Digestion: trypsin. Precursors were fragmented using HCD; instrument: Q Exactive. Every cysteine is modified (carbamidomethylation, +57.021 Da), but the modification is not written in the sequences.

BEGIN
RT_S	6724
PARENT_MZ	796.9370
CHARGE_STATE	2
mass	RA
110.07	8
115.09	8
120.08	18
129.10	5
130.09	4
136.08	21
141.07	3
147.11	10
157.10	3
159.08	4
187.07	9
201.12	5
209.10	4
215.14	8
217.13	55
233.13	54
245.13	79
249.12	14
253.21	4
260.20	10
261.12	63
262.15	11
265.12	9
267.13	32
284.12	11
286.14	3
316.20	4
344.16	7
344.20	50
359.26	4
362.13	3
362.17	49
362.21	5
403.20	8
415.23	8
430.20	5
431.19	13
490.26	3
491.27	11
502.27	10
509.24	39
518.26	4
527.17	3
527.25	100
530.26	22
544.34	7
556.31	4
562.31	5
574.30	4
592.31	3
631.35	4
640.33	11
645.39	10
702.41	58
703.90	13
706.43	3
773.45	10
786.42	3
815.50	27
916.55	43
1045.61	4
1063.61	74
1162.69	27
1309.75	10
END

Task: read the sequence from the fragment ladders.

The uncharged mass of the precursor at m/z 796.9370 (2+) is 1591.859 Da.

Starting from water plus a proton (19.018), the y series reads from the C-terminus:
y1 147.11: +128.09 = K
y2 260.20: +113.09 = L/I
y3 359.26: +99.06 = V
y5 544.34: +185.08 = a gap, perhaps A + N, or G + Q
y6 645.39: +101.05 = T
y7 702.41: +57.02 = G
y8 815.50: +113.09 = L/I
y9 916.55: +101.05 = T
y10 1063.61: +147.06 = F
y11 1162.69: +99.08 = V
y12 1309.75: +147.06 = F
How far from the last y ion to MH+? 283.12 = a gap, perhaps P + W

b series, reading in from the N-terminus, initial value a proton (1.007):
b ion 187.07: +186.06 = a gap, perhaps W, or A + D, or E + G
b ion 284.12: +97.05 = P
b ion 431.19: +147.07 = F
b ion 530.26: +99.07 = V

These singly charged ions give only part of the sequence: <gap 186.06>PFVFTLGT<gap 185.08>VLK. Leu and Ile weigh the same, so both are written L.

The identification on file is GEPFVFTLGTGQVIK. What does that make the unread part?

The gap of 186.06 is GE, calculated 186.064.
The gap of 185.08 is GQ, calculated 185.080.
The peptide's calculated mass is 1591.861 Da.

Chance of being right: 0.99
Peak identities:
y10	1063.61
y7	702.41
internal PFV	344.20
y9	916.55
y11	1162.69
y8	815.50
b5	530.26
F immonium	120.08
y13(2+)	703.90
b4	431.19
b3	284.12
internal PFVF	491.27
a5	502.27
y1	147.11
y12	1309.75
y2	260.20
y6	645.39
b2	187.07
a4	403.20
y5	544.34
internal GTGQ	344.16
y1-H2O	129.10
internal FTL	362.21
y1-NH3	130.09
y10-H2O	1045.61
y3	359.26
a2	159.08
internal PFVFT	592.31